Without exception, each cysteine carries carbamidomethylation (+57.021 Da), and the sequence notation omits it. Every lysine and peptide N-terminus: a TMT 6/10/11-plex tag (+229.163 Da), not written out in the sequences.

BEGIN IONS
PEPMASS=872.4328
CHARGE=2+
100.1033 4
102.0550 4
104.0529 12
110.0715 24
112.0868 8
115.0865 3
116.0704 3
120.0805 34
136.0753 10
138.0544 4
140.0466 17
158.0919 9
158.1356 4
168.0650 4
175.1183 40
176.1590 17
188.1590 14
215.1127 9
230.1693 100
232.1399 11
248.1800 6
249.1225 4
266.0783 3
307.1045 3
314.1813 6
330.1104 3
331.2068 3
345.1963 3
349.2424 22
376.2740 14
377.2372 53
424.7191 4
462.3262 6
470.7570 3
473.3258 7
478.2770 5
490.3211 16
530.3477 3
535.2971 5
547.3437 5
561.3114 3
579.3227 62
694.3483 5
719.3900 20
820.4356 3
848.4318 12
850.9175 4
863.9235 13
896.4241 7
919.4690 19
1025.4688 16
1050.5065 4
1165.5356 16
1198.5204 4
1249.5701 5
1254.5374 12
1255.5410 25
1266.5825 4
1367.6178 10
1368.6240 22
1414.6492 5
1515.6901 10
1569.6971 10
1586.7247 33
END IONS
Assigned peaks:
imm. E 102.06
imm. M 104.05
imm. R-NH3 112.09
imm. F 120.08
y1-NH3 158.09
y1 175.12
y2-NH3 215.11
whole tag 230.17
y2 232.14
internal TF 249.12
y3-NH3 314.18
y3 331.21
a1 349.24
b1 377.24
a2 462.33
y4 478.28
b2 490.32
b3 547.34
y5-H2O 561.31
y5 579.32
y6 694.35
b5 719.39
a6 820.44
b6 848.43
prec-NH3^2+ 863.92
y8 896.42
b7 919.47
y9 1025.47
b8 1050.51
b9 1165.54
y12 1254.54
b10 1266.58
y13 1367.62
Peptide matches:
  FLGGDEAMDTFVGR | 99%
Elemental formula: C74[13C]4H119N18[15N]O24S
Explained intensity: 67%
Bond coverage: 12 of 13
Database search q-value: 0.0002
Stretches of unproven order: G4-D5

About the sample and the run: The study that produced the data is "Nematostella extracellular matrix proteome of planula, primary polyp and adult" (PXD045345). The sample is from Nematostella vectensis. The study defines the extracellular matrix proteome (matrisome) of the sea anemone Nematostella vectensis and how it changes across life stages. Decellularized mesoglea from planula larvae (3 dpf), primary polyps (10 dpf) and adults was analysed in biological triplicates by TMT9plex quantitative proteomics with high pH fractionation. The sample: material: decellularized mesoglea (extracellular matrix). For digestion, trypsin was used. Note that the instrument was Q Exactive.